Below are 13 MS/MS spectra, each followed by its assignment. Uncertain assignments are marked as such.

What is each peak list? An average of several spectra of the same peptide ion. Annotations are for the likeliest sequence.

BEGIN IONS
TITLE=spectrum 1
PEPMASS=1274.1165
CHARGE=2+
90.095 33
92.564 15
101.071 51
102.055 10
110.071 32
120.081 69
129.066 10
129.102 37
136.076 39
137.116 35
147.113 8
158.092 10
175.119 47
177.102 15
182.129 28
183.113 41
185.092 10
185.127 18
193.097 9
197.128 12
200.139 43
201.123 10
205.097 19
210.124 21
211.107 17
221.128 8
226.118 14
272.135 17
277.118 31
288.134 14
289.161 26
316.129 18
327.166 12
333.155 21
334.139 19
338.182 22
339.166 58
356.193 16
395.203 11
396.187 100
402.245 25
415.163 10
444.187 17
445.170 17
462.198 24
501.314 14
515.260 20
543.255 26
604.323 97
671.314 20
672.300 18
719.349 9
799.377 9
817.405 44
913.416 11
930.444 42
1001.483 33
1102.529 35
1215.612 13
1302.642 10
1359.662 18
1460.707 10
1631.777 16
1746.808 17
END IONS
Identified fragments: 175.12: y1; 289.16: y2; 402.25: y3; 501.31: y4; 604.32: y5; 719.35: y6; 930.44: y8; 1001.48: y9; 1102.53: y10; 1215.61: y11; 1302.64: y12; 1359.66: y13; 1460.71: y14; 1631.78: y16; 356.19: b3; 158.09: y1-NH3; 272.14: y2-NH3; 799.38: y7-NH3; 913.42: y8-NH3; 210.12: b2-H2O; 211.11: b2-NH3; 338.18: b3-H2O; 339.17: b3-NH3; 395.20: b4-H2O; 396.19: b4-NH3; 543.26: b5-NH3; 671.31: b6-H2O; 672.30: b6-NH3; 101.07: a1; 200.14: a2; 177.10: int. GF-CO; 183.11: int. SL-H2O; 201.12: int. SL; 205.10: int. GF; 277.12: int. FE; 316.13: int. GFE-H2O; 333.16: int. QGF; 334.14: int. GFE; 415.16: int. PDCV; 462.20: int. QGFE; 102.06: Imm-E; 120.08: Imm-F
Proposed peptide: QVQGFEINGNTGSLTANPDCVINR (very high)
Modified residues: none

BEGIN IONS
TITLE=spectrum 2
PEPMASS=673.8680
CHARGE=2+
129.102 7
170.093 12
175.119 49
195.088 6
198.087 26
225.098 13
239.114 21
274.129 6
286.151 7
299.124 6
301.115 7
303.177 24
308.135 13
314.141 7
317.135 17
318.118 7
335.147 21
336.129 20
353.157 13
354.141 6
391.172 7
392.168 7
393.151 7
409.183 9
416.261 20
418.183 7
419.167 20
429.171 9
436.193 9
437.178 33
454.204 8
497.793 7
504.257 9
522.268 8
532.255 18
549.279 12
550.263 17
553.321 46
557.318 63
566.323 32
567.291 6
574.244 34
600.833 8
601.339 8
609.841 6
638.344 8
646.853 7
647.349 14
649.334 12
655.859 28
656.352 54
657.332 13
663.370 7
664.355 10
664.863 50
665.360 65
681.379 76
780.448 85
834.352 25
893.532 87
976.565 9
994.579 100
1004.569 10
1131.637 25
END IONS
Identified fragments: 175.12: y1; 303.18: y2; 416.26: y3; 553.32: y4; 681.38: y5; 780.45: y6; 893.53: y7; 994.58: y8; 497.79: y8^2+; 1131.64: y9; 566.32: y9^2+; 609.84: y10^2+; 353.16: b3; 454.20: b4; 567.29: b5; 286.15: y2-NH3; 664.36: y5-NH3; 976.57: y8-H2O; 557.32: y9-H2O^2+; 600.83: y10-H2O^2+; 198.09: b2-H2O; 335.15: b3-H2O; 336.13: b3-NH3; 436.19: b4-H2O; 437.18: b4-NH3; 549.28: b5-H2O; 550.26: b5-NH3; 649.33: b6-NH3; 664.86: p-H2O^2+; 665.36: p-NH3^2+; 225.10: int. SH; 239.11: int. HT; 601.34: y10-H2O^2+ M+1
Proposed peptide: QSHTLVQHIQR (very high)
Modified residues: none

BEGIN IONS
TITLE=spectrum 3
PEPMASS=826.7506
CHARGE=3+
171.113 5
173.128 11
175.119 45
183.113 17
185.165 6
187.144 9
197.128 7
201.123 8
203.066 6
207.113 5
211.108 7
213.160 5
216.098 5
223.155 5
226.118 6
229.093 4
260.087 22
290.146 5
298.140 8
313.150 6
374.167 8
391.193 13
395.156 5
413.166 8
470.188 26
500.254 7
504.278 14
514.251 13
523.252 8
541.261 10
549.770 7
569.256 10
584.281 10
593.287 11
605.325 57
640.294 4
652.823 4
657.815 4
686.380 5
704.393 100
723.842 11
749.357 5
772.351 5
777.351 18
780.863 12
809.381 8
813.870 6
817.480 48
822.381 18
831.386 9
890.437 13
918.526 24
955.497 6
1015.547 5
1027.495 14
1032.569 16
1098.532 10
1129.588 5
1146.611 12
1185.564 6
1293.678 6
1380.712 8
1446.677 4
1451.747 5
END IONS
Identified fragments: 175.12: y1; 290.15: y2; 391.19: y3; 504.28: y4; 605.33: y5; 704.39: y6; 817.48: y7; 918.53: y8; 1032.57: y9; 1146.61: y10; 1293.68: y11; 1380.71: y12; 1451.75: y13; 955.50: y17^2+; 211.11: b2; 298.14: b3; 413.17: b4; 470.19: b5; 569.26: b6; 640.29: b7; 777.35: b8; 890.44: b9; 1027.50: b10; 514.25: b10^2+; 1098.53: b11; 549.77: b11^2+; 1185.56: b12; 593.29: b12^2+; 1446.68: b14; 723.84: b14^2+; 780.86: b15^2+; 831.39: b16^2+; 374.17: y3-NH3; 686.38: y6-H2O; 1015.55: y9-NH3; 1129.59: y10-NH3; 395.16: b4-H2O; 541.26: b11-NH3^2+; 584.28: b12-H2O^2+; 657.82: b13-H2O^2+; 772.35: b15-NH3^2+; 822.38: b16-H2O^2+; 183.11: a2; 749.36: a8; 171.11: int. VA; 173.13: int. VT-CO; 185.17: int. IV-CO; 201.12: int. VT; 203.07: int. SD; 213.16: int. IV; 216.10: int. NT; 229.09: int. NN; 260.09: int. SDG
Proposed peptide: Q[Gln->pyro-Glu]VSDGVAHIHASFNNTIVTITDR (very high)
Modified residues: cyclisation to pyroglutamate on Q1

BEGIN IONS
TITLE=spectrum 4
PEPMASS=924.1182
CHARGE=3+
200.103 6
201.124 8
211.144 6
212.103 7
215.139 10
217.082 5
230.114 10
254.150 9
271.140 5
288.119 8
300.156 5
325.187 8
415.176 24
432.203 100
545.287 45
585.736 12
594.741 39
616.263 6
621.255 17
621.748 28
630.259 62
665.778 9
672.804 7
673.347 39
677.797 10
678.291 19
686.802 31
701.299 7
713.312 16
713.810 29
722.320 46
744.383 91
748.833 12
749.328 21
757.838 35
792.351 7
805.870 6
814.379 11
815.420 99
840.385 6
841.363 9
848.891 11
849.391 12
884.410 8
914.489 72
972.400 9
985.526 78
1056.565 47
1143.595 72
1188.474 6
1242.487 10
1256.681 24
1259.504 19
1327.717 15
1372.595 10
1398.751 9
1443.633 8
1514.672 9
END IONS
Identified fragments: 432.20: y3; 545.29: y4; 673.35: y5; 744.38: y6; 815.42: y7; 914.49: y8; 985.53: y9; 1056.57: y10; 1143.60: y11; 1256.68: y12; 1327.72: y13; 1398.75: y14; 841.36: b7; 972.40: b8; 1188.47: b10; 594.74: b10^2+; 1259.50: b11; 630.26: b11^2+; 1372.60: b12; 686.80: b12^2+; 1443.63: b13; 722.32: b13^2+; 1514.67: b14; 757.84: b14^2+; 814.38: b15^2+; 415.18: y3-NH3; 585.74: b10-H2O^2+; 1242.49: b11-NH3; 621.26: b11-H2O^2+; 621.75: b11-NH3^2+; 677.80: b12-H2O^2+; 678.29: b12-NH3^2+; 713.31: b13-H2O^2+; 713.81: b13-NH3^2+; 748.83: b14-H2O^2+; 749.33: b14-NH3^2+; 805.87: b15-NH3^2+; 848.89: b16-H2O^2+; 849.39: b16-NH3^2+; 884.41: b17-H2O^2+; 200.10: int. AQ; 201.12: int. LS; 211.14: int. LP; 212.10: int. SAA-H2O; 217.08: int. TD; 230.11: int. SAA; 271.14: int. AAQ; 288.12: int. TDA; 300.16: int. DAL
Proposed peptide: QFHEANNMTDALAALSAAVAAQLPC[Carbamidomethyl]R (very high)
Modified residues: carbamidomethylation on C25

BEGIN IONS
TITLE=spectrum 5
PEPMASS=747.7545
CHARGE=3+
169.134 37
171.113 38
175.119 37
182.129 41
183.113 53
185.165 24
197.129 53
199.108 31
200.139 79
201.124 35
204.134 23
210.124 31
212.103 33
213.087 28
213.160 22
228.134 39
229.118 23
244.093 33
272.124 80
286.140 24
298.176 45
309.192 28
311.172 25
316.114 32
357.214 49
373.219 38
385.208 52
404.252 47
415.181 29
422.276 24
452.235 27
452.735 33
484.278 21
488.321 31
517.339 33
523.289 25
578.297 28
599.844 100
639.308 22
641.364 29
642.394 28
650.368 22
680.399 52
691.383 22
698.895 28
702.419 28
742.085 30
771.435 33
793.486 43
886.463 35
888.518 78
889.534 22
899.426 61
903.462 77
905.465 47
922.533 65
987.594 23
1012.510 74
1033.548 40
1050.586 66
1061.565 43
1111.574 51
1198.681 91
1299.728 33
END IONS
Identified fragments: 404.25: y4; 517.34: y5; 680.40: y6; 793.49: y7; 922.53: y8; 1050.59: y9; 228.13: b2; 1033.55: y9-NH3; 210.12: b2-H2O; 309.19: b3-H2O; 422.28: b4-H2O; 1061.57: b10-NH3; 200.14: a2; 742.09: p-NH3^3+; 484.28: int. IQEL
Proposed peptide: QVVIKPSPDNIQELYLGSLK (high)
Modified residues: none

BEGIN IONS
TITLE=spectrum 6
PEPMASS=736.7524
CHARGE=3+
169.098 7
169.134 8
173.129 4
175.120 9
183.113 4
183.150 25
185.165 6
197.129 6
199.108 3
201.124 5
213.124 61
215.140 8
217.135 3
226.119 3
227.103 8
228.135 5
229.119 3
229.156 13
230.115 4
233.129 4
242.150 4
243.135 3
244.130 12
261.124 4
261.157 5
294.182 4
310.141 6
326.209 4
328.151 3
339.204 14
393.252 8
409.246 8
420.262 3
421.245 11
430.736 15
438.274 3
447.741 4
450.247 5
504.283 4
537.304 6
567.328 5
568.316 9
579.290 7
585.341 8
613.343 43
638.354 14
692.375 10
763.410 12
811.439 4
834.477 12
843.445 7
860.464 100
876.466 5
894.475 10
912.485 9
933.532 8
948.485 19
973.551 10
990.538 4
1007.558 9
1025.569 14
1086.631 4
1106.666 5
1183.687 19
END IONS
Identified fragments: 175.12: y1; 450.25: y3; 579.29: y4; 692.38: y5; 763.41: y6; 860.46: y7; 430.74: y7^2+; 973.55: y8; 1086.63: y9; 1183.69: y10; 226.12: b2; 339.20: b3; 438.27: b4; 585.34: b5; 811.44: b7; 912.49: b8; 1025.57: b9; 843.45: y7-NH3; 420.26: b4-H2O; 421.25: b4-NH3; 567.33: b5-H2O; 568.32: b5-NH3; 894.48: b8-H2O; 1007.56: b9-H2O; 169.10: int. PA; 197.13: int. TL-H2O; 199.11: int. PE-CO; 215.14: int. TL; 227.10: int. PE; 243.14: int. LE; 310.14: int. PET-H2O; 328.15: int. PET
Proposed peptide: QPLVFPETLPLLPALEQFR (very high)
Modified residues: none

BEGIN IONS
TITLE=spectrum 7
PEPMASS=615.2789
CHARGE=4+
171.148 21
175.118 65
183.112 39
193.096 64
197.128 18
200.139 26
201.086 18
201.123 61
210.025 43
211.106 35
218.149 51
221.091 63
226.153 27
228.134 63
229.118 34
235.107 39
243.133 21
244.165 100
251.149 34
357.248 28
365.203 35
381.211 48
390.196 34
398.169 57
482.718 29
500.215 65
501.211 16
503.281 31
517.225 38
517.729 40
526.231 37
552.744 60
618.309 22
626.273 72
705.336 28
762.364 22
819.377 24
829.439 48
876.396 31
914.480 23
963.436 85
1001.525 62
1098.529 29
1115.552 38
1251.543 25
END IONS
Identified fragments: 390.20: y3; 503.28: y4; 618.31: y5; 705.34: y6; 819.38: y7; 876.40: y8; 963.44: y9; 365.20: b3; 762.36: b6; 482.72: b8^2+; 526.23: b9^2+; 1251.54: b11; 626.27: b11^2+; 243.13: y4-H2O^2+; 517.23: b9-H2O^2+; 517.73: b9-NH3^2+; 552.74: b10-H2O^2+; 398.17: int. FSY
Proposed peptide: RAHFSYSDSAEMLSGNSDLNEK (very high)
Modified residues: none

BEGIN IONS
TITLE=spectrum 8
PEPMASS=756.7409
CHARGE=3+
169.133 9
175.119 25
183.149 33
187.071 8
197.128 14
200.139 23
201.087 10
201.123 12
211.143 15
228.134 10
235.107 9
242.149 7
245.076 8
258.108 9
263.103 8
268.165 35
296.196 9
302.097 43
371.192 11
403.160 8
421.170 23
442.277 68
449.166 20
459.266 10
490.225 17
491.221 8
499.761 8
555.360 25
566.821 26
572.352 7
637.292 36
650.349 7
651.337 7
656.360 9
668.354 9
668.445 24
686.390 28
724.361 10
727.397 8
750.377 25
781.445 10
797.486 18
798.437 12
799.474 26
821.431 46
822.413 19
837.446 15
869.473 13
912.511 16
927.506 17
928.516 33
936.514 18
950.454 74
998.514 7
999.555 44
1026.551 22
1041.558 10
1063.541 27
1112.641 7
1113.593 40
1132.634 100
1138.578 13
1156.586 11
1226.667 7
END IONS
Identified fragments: 175.12: y1; 442.28: y4; 555.36: y5; 668.45: y6; 797.49: y7; 912.51: y8; 1026.55: y9; 1113.59: y10; 1226.67: y11; 258.11: b2; 371.19: b3; 927.51: b8; 668.35: b6-H2O; 781.45: b7-H2O; 268.17: int. PVA
Proposed peptide: QELLTTLQN[Deamidated]LSNDELLPVAR (very high)
Modified residues: deamidation on N9

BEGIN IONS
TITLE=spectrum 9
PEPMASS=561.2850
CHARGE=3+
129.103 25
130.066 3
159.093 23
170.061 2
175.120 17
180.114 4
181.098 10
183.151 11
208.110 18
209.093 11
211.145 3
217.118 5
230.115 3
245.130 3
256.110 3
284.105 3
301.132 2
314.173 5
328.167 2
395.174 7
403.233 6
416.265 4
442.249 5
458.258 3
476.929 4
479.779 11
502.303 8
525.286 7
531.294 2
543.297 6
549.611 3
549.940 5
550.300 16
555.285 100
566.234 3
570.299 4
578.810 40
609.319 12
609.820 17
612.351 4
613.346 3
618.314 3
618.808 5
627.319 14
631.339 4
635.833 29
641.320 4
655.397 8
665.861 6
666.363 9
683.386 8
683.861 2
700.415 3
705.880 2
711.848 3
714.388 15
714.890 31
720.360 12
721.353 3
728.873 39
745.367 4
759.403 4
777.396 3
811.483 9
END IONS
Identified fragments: 175.12: y1; 403.23: y3; 502.30: y4; 631.34: y5; 759.40: y6; 458.26: y7^2+; 550.30: y9^2+; 578.81: y10^2+; 635.83: y11^2+; 728.87: y12^2+; 777.40: y13^2+; 570.30: y10-NH3^2+; 627.32: y11-NH3^2+; 720.36: y12-NH3^2+; 208.11: b2-H2O; 209.09: b2-NH3; 395.17: b3-NH3; 566.23: b5-NH3; 745.37: b13-H2O^2+; 555.29: p-H2O^3+; 301.13: int. WN; 159.09: Imm-W
Proposed peptide: QPWNGPSRQEVVER (very high)
Modified residues: none

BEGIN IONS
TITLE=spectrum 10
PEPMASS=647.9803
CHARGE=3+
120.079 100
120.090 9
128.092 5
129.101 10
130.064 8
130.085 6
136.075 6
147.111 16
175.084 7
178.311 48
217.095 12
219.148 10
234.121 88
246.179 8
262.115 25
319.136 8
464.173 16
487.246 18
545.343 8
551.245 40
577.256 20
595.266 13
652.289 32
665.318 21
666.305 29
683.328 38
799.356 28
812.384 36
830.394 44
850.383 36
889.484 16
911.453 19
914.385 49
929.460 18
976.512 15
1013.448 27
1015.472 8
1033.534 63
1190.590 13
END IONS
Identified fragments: 147.11: y1; 551.25: y5; 652.29: y6; 799.36: y7; 914.39: y8; 1013.45: y9; 683.33: b7; 830.39: b8; 929.46: b9; 129.10: y1-H2O; 130.09: y1-NH3; 487.25: y5-CH4SO; 850.38: y16-NH3^2+; 595.27: b6-NH3; 665.32: b7-H2O; 666.31: b7-NH3; 812.38: b8-H2O; 911.45: b9-H2O; 120.08: Imm-F
Proposed peptide: QPDGTIAFVVDFTGAEM[Oxidation]K (high)
Modified residues: oxidation on M17

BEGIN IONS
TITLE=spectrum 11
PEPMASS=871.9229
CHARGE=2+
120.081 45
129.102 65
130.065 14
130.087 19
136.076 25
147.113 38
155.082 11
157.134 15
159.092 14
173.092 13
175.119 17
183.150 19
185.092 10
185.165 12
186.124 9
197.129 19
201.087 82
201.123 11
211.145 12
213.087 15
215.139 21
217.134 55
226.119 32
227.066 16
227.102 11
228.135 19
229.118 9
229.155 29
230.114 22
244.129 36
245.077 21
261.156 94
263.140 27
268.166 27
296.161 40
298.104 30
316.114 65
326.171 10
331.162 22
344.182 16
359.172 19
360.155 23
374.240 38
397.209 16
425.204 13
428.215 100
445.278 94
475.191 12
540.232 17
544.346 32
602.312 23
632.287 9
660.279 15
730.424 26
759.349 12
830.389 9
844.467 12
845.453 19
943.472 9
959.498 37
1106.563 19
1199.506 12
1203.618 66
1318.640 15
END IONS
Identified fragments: 147.11: y1; 261.16: y2; 374.24: y3; 445.28: y4; 544.35: y5; 730.42: y6; 844.47: y7; 959.50: y8; 1106.56: y9; 1203.62: y10; 602.31: y10^2+; 1318.64: y11; 296.16: b3; 425.20: b4; 540.23: b5; 1199.51: b10; 129.10: y1-H2O; 130.09: y1-NH3; 244.13: y2-NH3; 197.13: a2; 268.17: a3; 397.21: a4; 173.09: int. AE-CO; 185.09: int. DP-CO; 201.09: int. AE; 213.09: int. DP; 227.07: int. ED-H2O; 228.14: int. LN; 245.08: int. ED; 298.10: int. AED-H2O; 316.11: int. AED; 360.16: int. DPF; 660.28: int. PFN[Deamidated]NW; 759.35: int. PFN[Deamidated]NWV; 120.08: Imm-F; 159.09: Imm-W
Proposed peptide: Q[Gln->pyro-Glu]LAEDPFN[Deamidated]NWVALNK (low); or Q[Gln->pyro-Glu]LAEDPFNN[Deamidated]WVALNK (low)
Localization is not certain.

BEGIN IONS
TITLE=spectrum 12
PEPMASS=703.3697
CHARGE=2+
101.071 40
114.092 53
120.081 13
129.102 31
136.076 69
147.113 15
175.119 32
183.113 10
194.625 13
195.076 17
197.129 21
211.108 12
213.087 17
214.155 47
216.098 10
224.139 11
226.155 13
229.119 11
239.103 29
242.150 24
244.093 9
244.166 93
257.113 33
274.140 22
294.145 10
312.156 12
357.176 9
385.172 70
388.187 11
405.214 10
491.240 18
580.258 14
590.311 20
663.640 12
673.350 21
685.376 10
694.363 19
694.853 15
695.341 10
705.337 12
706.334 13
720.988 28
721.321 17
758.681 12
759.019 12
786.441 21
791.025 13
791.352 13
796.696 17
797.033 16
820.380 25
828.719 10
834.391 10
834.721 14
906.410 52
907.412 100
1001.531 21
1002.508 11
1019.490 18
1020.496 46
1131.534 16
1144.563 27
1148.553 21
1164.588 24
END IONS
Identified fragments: 147.11: y1; 244.17: y2; 673.35: y6; 786.44: y7; 1001.53: y9; 1164.59: y10; 242.15: b2; 405.21: b3; 129.10: y1-H2O; 226.16: y2-H2O; 224.14: b2-H2O; 388.19: b3-NH3; 1144.56: b10-H2O; 101.07: a1; 214.16: a2; 694.36: p-H2O^2+; 694.85: p-NH3^2+; 136.08: Imm-Y
Proposed peptide: QLYSQLSNLDPK (very high)
Modified residues: none

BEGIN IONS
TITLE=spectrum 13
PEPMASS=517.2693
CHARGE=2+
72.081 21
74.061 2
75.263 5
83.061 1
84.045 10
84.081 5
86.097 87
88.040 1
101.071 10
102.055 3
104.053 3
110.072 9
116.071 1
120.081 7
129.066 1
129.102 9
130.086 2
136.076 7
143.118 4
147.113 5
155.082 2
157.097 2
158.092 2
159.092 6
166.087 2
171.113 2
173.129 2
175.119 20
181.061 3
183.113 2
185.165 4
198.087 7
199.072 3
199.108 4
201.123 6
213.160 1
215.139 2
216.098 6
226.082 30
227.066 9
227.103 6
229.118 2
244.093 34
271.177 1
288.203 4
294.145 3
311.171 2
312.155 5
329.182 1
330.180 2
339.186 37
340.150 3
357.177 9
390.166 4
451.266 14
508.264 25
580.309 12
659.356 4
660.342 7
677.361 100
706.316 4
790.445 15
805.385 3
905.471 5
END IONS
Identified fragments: 175.12: y1; 288.20: y2; 451.27: y3; 580.31: y4; 677.36: y5; 339.19: y5^2+; 790.45: y6; 905.47: y7; 244.09: b2; 357.18: b3; 158.09: y1-NH3; 271.18: y2-NH3; 659.36: y5-H2O; 330.18: y5-H2O^2+; 226.08: b2-H2O; 227.07: b2-NH3; 340.15: b3-NH3; 101.07: a1; 216.10: a2; 329.18: a3; 508.26: p-H2O^2+; 199.11: int. PE-CO; 201.12: int. DI-CO; 227.10: int. PE; 229.12: int. DI; 390.17: int. PEY; 84.05: Imm-E-H2O; 86.10: Imm-L/I; 88.04: Imm-D; 102.06: Imm-E; 136.08: Imm-Y
Proposed peptide: QDIPEYIR (very high)
Modified residues: none

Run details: Sample species: Escherichia coli. Frag. method: HCD.